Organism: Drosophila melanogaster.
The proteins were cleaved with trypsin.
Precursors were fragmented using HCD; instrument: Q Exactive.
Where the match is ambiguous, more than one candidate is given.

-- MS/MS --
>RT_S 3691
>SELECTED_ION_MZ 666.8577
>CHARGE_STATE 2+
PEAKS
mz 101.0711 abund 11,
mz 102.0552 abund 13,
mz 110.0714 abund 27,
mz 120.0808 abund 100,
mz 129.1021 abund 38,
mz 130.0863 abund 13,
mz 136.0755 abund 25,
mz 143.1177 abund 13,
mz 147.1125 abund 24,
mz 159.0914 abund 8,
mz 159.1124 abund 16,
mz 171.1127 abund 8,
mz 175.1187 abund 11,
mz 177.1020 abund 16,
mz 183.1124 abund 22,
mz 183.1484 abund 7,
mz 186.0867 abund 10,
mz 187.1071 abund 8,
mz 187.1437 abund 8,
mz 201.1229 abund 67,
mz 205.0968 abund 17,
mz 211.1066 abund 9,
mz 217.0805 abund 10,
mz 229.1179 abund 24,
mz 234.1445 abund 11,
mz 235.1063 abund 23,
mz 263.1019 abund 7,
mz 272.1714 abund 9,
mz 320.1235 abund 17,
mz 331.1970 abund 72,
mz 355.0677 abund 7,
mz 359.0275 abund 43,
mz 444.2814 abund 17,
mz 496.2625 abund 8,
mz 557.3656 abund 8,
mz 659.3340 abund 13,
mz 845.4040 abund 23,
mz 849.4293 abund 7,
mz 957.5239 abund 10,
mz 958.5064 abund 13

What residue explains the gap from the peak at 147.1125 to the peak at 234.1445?
The spacing of 87.0320 matches serine (S), whose residue mass is 87.0320.

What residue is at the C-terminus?
Lysine, K.

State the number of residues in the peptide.
Peptide length = 12 residues.

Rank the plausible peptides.
EVFGDEVLLPSK
Conf.: 99%

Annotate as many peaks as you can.
120.0808 imm F | 331.1970 y_3 | 201.1229 a_2 | 129.1021 y_1-H2O | 147.1125 y_1 | 229.1179 b_2 | 205.0968 internal FG | 444.2814 y_4 | 320.1235 internal FGD | 177.1020 internal FG-CO | 130.0863 y_1-NH3 | 102.0552 a_1 | 234.1445 y_2 | 957.5239 y_9 | 211.1066 b_2-H2O | 557.3656 y_5

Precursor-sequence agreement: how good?
The error is +2.7 ppm, given a calculated m/z of 666.8559.